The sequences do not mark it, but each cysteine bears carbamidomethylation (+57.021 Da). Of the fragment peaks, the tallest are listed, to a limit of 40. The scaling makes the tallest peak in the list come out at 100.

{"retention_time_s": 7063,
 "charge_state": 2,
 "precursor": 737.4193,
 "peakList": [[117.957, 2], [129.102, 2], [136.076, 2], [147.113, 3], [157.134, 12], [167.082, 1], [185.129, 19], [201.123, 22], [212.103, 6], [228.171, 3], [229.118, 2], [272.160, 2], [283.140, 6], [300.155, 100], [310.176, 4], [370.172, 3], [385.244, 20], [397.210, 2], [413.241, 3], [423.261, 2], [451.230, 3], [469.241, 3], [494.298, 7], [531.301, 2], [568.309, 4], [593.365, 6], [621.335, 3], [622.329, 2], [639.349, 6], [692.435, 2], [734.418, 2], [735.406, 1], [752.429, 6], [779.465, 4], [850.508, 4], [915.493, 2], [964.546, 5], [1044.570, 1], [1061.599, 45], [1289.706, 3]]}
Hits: {"LADIPNASVVALYK": 0.99}
Chemical formula: C68H112N16O20; Calculated mass: 1472.8239 Da; Precursor mass error: +0.1 ppm; Matched intensity: 91%; Species: Leishmania tarentolae; Neutral mass: 1472.824 Da
Explained peaks:
300.155 → b3
1061.599 → y10
201.123 → DI-CO internal
385.244 → a4
185.129 → b2
157.134 → a2
494.298 → y4
283.140 → PNA internal
593.365 → y5
212.103 → PN internal
964.546 → y9
310.176 → y2
779.465 → y7
850.508 → y8
568.309 → PNASVV internal
469.241 → PNASV internal
413.241 → b4
147.113 → y1
370.172 → PNAS internal
1289.706 → y12
129.102 → y1-H2O
531.301 → y10^2+
272.160 → a3
692.435 → y6
136.076 → Imm-Y
397.210 → ADIP internal
229.118 → DI internal
423.261 → y3
1044.570 → y10-NH3

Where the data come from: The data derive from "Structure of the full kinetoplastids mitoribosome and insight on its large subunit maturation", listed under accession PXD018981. Species in the dataset: Leishmania tarentolae and Trypanosoma cruzi cruzi. The protease here was trypsin. Acquisition: HCD on Q Exactive.